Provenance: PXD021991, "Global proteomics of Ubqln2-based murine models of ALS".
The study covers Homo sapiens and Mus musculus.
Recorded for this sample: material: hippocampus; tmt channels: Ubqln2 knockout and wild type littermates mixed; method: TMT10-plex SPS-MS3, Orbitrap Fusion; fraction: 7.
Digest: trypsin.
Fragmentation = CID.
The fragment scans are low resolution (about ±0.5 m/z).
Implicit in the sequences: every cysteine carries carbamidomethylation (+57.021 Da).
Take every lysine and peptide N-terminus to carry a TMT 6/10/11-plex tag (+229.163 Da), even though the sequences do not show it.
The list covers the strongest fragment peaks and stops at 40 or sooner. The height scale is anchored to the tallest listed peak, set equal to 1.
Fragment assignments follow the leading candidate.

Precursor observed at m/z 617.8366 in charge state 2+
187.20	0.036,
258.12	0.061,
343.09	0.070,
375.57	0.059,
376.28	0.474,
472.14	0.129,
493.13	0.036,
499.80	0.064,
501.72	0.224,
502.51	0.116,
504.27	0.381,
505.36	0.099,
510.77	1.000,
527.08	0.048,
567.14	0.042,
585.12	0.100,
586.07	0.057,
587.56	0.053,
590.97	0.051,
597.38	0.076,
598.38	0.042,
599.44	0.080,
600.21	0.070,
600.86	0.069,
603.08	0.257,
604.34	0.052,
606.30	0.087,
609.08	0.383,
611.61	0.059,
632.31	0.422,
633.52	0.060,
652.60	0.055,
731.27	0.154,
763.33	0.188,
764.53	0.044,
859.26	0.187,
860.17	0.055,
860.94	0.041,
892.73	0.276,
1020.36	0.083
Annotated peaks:
- 632.31: y(5)
- 763.33: y(6) +M
- 343.09: b(1) +L
- 472.14: b(2) +E
- 603.08: b(3) +M
- 585.12: b(3)-H2O
- 609.08: parent-H2O^2
Possible sequences:
#1 LEMEQSLR (85%)
PTMs: only the fixed ones
Molecular formula: C49[13C]4H92N13[15N]O17S
Calculated monoisotopic mass: 1233.6590 Da
Mass error: -0.3 ppm
Explained intensity: 27%
Bonds covered: 3 of 7
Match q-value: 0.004
Organism: Mus musculus
Measured neutral mass: 1233.659 Da